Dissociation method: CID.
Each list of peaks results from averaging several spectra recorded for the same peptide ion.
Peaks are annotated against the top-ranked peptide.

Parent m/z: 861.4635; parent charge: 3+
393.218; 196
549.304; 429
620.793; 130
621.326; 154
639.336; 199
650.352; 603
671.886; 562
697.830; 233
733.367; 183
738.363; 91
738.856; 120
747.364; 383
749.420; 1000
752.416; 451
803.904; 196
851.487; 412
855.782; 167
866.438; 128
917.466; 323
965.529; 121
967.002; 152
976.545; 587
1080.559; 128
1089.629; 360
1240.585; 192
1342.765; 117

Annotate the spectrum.
393.218,y3
549.304,y5
650.352,y6
749.420,y7
976.545,y9
1089.629,y10
1342.765,y13
671.886,y13++
866.438,y16++
639.336,b6
752.416,b7
851.487,b8
965.529,b9
1080.559,b10
1240.585,b11
620.793,b11++
697.830,b13++
747.364,b14++
803.904,b15++
917.466,b17++
967.002,b18++
621.326,b6-H2O
738.363,b14-H2O++
738.856,b14-NH3++
855.782,parent-NH3+++

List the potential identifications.
SHTLSILVNDC[Carbamidomethyl]PGVLNIVTGVFAR (near certain, 99%)

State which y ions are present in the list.
y3, y5, y6, y7, y9, y10, y13 and y16.

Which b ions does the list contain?
b6, b7, b8, b9, b10, b11, b13, b14, b15, b17 and b18.

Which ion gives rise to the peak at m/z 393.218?
mz=393.218; ion=y3; description=the last 3 residues (FAR), charge 1+